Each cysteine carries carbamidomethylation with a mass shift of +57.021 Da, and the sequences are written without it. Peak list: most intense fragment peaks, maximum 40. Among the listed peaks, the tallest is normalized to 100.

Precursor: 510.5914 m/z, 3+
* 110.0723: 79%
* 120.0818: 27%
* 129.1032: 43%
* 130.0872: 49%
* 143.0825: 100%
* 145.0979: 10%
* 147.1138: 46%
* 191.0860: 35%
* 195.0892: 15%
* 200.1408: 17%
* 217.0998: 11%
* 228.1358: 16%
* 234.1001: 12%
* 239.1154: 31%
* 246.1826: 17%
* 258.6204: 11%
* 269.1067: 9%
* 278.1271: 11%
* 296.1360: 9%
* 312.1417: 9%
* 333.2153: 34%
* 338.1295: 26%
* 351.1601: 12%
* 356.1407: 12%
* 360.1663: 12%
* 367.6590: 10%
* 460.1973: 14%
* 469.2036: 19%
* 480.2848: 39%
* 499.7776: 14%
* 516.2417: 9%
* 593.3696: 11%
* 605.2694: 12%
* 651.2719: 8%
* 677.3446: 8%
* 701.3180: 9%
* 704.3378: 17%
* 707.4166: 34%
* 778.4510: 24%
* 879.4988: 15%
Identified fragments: y1 at 147.1138 | y2 at 246.1826 | y3 at 333.2153 | y4 at 480.2848 | y5 at 593.3696 | y6 at 707.4166 | y7 at 778.4510 | y8 at 879.4988 | b3 at 356.1407 | b6 at 651.2719 | b9²⁺ at 469.2036 | y1-H2O at 129.1032 | y1-NH3 at 130.0872 | y9-H2O²⁺ at 499.7776 | b3-H2O at 338.1295 | b7-H2O²⁺ at 367.6590 | b9-H2O²⁺ at 460.1973 | a2 at 191.0860 | int(GH) at 195.0892 | int(NI-CO) at 200.1408 | int(NI) at 228.1358 | int(HT) at 239.1154 | int(MH) at 269.1067 | int(HTG-H2O) at 278.1271 | int(HTG) at 296.1360 | immonium H at 110.0723 | immonium F at 120.0818
Leading candidate: SMHTGHTANIFSVK [almost certain]
PTMs: none
Calculated monoisotopic mass: 1528.7456 Da
Precursor mass error: +4.4 ppm
Intensity explained: 74%
From protein: WD and tetratricopeptide repeats protein 1 (WDTC1, Q8N5D0)
Protein positions: 84-97
Organism: Homo sapiens
Residues the ladder does not order: S1-H3, T4-H6

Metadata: The sample was sourced from Homo sapiens. Ion dissociation was performed by HCD.